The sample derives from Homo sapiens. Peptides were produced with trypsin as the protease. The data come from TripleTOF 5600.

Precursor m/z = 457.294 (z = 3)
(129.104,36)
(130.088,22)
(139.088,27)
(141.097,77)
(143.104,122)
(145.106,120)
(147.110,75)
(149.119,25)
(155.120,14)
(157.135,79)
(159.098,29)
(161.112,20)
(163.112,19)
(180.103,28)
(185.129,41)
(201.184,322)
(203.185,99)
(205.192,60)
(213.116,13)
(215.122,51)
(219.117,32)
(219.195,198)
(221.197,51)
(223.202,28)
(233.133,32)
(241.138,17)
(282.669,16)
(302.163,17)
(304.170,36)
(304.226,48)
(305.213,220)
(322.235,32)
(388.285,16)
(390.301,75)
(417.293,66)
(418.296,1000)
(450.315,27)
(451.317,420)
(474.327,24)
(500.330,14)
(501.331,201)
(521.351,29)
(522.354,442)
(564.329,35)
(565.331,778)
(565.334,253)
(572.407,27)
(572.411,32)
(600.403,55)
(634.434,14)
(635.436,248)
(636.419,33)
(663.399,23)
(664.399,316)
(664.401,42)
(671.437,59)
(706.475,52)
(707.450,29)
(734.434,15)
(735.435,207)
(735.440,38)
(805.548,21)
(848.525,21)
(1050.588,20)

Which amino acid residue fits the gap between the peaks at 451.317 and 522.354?
For a gap of 71.037, the match is alanine (A), with residue mass 71.037.

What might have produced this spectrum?
1. [iTRAQ8plex]-LM[Oxidation]VALAK[iTRAQ8plex] (0.99)

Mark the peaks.
157.135 → internal AL-CO
185.129 → internal AL
305.213 → tag ion
390.301 → a1
418.296 → b1
451.317 → y1
501.331 → b2-CH4SO
522.354 → y2
565.331 → b2
600.403 → b3-CH4SO
635.436 → y3
664.401 → b3
671.437 → b4-CH4SO
706.475 → y4
735.435 → b4
805.548 → y5
848.525 → b5

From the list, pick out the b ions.
b1, b2, b3, b4 and b5.

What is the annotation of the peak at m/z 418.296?
That's b1 at m/z 418.296, in other words the first residue (L), charge 1+.

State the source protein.
Annexin A2 (ANXA2, P07355), residues 170 to 176 (not unique: other genes encoding it, 1).

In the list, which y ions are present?
y1, y2, y3, y4 and y5.